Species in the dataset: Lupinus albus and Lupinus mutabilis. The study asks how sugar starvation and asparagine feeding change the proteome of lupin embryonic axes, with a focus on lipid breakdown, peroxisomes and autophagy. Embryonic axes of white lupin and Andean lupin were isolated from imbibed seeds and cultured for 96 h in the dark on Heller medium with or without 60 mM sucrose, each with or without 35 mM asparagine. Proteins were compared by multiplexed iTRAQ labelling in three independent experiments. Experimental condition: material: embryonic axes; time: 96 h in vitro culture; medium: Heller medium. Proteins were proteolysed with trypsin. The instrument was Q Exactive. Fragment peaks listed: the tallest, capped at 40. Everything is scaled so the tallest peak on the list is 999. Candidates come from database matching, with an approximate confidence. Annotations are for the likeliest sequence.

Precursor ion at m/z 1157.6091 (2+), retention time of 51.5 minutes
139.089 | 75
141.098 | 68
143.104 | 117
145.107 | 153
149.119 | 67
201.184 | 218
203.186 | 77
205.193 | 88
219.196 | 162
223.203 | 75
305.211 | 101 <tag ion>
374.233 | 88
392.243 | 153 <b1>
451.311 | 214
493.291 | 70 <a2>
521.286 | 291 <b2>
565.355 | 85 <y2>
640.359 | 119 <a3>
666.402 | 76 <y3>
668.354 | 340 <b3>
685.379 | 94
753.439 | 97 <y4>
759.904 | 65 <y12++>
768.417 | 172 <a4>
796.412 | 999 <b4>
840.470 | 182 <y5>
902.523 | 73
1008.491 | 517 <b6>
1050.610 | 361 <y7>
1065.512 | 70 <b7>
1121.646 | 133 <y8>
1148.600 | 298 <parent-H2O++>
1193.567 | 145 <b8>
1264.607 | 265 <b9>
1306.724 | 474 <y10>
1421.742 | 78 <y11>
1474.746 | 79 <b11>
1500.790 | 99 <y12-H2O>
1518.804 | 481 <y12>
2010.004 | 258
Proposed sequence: [iTRAQ8plex]-SEFQPN[Deamidated]GQAPISSTNK[iTRAQ8plex], 0.99
Mods: an iTRAQ 8-plex tag on the N-terminus, deamidation on N6 and an iTRAQ 8-plex tag on K16 | Molecular formula: C86[13C]14H160N26[15N]2O34 | Calculated monoisotopic mass: 2313.2062 Da | Precursor mass error: -1.1 ppm | Matched intensity: 76% | Bond coverage: 13 of 15 | Precursor neutral mass: 2313.204 Da